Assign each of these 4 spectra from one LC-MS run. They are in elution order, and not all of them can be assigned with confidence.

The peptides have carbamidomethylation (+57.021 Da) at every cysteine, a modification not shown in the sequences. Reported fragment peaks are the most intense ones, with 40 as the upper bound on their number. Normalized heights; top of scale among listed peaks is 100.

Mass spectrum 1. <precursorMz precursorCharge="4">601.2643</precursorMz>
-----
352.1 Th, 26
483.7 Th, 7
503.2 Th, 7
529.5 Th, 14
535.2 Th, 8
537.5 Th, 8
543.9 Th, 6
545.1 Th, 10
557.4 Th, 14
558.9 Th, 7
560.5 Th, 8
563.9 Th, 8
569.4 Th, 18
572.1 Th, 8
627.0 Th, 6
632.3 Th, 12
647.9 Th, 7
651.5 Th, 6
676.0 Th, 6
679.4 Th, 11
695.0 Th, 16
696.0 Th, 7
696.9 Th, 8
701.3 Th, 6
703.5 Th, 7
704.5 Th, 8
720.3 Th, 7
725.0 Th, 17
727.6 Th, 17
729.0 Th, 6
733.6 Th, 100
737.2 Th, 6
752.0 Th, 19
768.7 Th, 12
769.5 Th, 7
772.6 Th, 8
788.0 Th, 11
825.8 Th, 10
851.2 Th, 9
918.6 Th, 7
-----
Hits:
1. GM[Oxidation]DSCKGDSGGAFAVQDPN[Deamidated]DKTK: 0.90
Matched peaks: 352.1 = y6++, 558.9 = y10++, 632.3 = y11++, 679.4 = b14++, 695.0 = y20+++ or b6, 703.5 = y6, 725.0 = y14++, 729.0 = b15++, 733.6 = y21+++, 768.7 = y15++, 825.8 = y16++, 918.6 = y18++

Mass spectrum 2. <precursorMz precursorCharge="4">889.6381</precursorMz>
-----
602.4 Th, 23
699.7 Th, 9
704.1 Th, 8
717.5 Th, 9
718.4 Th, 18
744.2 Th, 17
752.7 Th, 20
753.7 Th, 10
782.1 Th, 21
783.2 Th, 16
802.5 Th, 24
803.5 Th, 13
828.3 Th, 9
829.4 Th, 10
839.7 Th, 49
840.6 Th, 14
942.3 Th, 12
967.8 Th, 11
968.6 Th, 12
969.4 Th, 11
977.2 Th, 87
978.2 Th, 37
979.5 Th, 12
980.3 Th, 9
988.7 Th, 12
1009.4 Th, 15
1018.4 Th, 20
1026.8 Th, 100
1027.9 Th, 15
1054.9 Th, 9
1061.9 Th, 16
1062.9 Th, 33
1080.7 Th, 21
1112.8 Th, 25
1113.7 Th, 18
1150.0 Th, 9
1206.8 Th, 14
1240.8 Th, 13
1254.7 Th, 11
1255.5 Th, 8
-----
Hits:
1. QCRPN[Deamidated]GMWDGETAVCDN[Deamidated]GAGHCPNPGISLGAVR: 0.70
2. something else: 0.30
Matched peaks: 602.4 = y6, 717.5 = b12++, 782.1 = y16++, 802.5 = b14++, 828.3 = b7-NH3, 839.7 = y17++, 977.2 = y19++, 1026.8 = y20++, 1080.7 = y11, 1112.8 = y22++, 1240.8 = y12

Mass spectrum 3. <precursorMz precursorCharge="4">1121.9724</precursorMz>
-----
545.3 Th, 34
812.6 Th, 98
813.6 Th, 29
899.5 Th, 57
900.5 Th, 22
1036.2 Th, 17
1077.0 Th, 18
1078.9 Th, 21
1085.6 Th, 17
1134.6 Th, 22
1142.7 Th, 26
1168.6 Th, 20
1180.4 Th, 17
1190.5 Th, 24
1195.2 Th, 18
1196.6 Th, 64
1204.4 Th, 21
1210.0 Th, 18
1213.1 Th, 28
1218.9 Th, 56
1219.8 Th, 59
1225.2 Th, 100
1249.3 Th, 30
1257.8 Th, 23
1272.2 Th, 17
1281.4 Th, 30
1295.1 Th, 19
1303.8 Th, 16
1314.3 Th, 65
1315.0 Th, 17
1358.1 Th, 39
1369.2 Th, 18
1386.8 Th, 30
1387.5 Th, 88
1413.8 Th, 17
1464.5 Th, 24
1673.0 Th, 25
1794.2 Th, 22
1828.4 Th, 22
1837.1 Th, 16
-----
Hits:
1. YYSYYCDEHFETPSGSYWDHIHCTQDGWSPAVPCLR isolated at M+1: 0.90
Matched peaks: 545.3 = y4, 812.6 = y7, 813.6 = y7 isotope, 899.5 = y8, 1085.6 = y9, 1142.7 = y10, 1225.2 = b29+++, 1249.3 = y31+++, 1257.8 = y11, 1314.3 = b32+++, 1386.8 = y34+++, 1413.8 = y24++, 1464.5 = y25++, 1837.1 = b29++

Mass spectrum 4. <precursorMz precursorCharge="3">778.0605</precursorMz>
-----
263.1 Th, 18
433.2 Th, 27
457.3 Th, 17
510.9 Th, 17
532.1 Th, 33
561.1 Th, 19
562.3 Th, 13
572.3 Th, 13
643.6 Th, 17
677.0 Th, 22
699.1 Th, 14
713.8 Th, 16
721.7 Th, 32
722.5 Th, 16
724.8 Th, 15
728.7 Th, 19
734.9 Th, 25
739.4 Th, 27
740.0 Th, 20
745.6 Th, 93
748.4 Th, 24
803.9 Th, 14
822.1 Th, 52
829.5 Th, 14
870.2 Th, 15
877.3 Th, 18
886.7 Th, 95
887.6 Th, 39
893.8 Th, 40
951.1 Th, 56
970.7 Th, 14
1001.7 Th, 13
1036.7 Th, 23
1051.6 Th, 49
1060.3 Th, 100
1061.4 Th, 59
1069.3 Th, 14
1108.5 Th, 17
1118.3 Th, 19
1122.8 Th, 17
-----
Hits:
1. VNW[Dioxidation]EEEAASGLLTSLKDNVPK: 0.40
2. something else: 0.60
Matched peaks: 457.3 = y4, 561.1 = b4, 572.3 = y5, 721.7 = y14++, 748.4 = y15-H2O++, 822.1 = y16++, 886.7 = y17++, 951.1 = y18++, 1001.7 = y9, 1060.3 = y19++

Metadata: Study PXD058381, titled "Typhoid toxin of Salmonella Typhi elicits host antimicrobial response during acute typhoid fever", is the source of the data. organism=Homo sapiens. Experimental condition: material: blood plasma, immunodepleted of 14 abundant proteins. Digested with trypsin. These are CID spectra acquired on LTQ Orbitrap Elite. Fragment tolerance: 0.5 m/z.